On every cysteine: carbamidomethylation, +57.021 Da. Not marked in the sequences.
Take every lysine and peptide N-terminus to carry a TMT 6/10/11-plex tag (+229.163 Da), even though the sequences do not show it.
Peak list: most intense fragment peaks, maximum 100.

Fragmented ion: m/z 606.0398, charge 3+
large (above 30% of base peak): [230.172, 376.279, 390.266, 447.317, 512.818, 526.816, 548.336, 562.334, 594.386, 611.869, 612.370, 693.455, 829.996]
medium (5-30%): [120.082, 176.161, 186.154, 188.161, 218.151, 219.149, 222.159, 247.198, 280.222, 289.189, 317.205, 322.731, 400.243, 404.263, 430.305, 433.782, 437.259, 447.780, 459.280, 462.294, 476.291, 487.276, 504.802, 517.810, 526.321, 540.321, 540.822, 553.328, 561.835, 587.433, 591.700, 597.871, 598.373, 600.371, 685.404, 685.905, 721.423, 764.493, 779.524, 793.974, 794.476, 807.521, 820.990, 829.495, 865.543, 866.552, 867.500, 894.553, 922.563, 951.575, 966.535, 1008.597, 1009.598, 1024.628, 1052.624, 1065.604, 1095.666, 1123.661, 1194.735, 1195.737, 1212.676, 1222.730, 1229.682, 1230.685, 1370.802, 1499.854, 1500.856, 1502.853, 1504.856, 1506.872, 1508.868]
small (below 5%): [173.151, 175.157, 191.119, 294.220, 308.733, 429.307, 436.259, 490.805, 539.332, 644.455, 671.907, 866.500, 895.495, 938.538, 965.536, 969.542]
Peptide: KGYSGTAVFAK
Conf.: 99%
Other contenders: -
Mods: only the fixed ones
Calculated mass: 1815.0863 Da
Mass error: +6.2 ppm
Cleavages seen: 10 of 10
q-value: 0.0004
Precursor neutral mass: 1815.098 Da
Stretches of unproven order: none
Marked peaks: 594.39 is y3, 230.17 is cleaved tag, 562.33 is b7++, 526.82 is b6++, 447.32 is y2, 376.28 is y1, 612.37 is b8++ isotope, 611.87 is b8++, 693.46 is y4, 1123.66 is b7, 476.29 is b5++, 764.49 is y5, 120.08 is imm. F, 1052.62 is b6, 447.78 is b4++, 404.26 is b3++, 1222.73 is b8, 1095.67 is a7, 1009.60 is y8, 517.81 is b6-H2O++, 553.33 is b7-H2O++, 1230.69 is y10 isotope, 587.43 is b1, 1024.63 is a6, 600.37 is prec-NH3+++, 685.40 is b9++, 922.56 is y7, 1229.68 is y10, 951.58 is b5, 322.73 is b2++, 779.52 is a3, 1195.74 is a8 isotope, 866.55 is a4, 807.52 is b3, 1194.74 is a8, 894.55 is b4, 865.54 is y6, 294.22 is b1++, 644.46 is b2, 429.31 is y2-H2O

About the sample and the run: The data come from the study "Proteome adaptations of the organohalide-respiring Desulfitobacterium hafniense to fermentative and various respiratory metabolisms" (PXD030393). The biological material was derived from Desulfitobacterium hafniense DCB-2. The sample: strain: DCB-2; material: cells; extract: OFF-Gel peptide fraction; fraction: 12. The digesting enzyme was trypsin. Mass spectrometer: Orbitrap Fusion Lumos. Fragmentation method: HCD.